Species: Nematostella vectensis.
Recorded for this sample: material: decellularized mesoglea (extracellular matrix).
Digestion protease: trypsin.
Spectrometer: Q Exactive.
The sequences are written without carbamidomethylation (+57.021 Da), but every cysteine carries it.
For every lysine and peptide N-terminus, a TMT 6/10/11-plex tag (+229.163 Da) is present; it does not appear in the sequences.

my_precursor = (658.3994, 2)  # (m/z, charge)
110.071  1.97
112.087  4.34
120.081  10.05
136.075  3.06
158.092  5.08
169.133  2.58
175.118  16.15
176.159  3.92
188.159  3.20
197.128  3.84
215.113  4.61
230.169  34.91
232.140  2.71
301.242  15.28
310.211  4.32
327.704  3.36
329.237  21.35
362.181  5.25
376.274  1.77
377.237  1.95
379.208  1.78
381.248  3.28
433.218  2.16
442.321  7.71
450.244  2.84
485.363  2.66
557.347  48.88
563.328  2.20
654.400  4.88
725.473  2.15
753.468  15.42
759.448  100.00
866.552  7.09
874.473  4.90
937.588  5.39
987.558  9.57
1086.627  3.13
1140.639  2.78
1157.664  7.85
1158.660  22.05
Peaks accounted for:
- y1 +R, 175.118
- y2 +G, 232.140
- y3 +F, 379.208
- y4 +A, 450.244
- y5 +L, 563.328
- y7 +PV, 759.448
- y8 +D, 874.473
- y9 +I, 987.558
- b1 +V, 329.237
- b2 +I, 442.321
- b3 +D, 557.347
- b4 +P, 654.400
- b5 +V, 753.468
- b6 +L, 866.552
- b7 +A, 937.588
- y1-NH3, 158.092
- y2-NH3, 215.113
- y3-NH3, 362.181
- y4-NH3, 433.218
- a1, 301.242
- a5, 725.473
- internal PV-CO, 169.133
- internal PV, 197.128
- internal PVL, 310.211
- internal PVLA, 381.248
- immonium R-NH3, 112.087
- immonium F, 120.081
- cleaved tag, 230.169
Assignment: VIDPVLAFGR
Match confidence: 99%
Calculated mass: 1314.7863 Da | Cleavages seen: 9 of 9 | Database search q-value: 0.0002 | Protein: RING-type domain-containing protein (NEMVEDRAFT_v1g138669, A7SZ22) | Position in protein: 235-244 | Protein's organism: Nematostella vectensis | Neutral mass: 1314.784 Da | Residues whose order the peaks leave open: none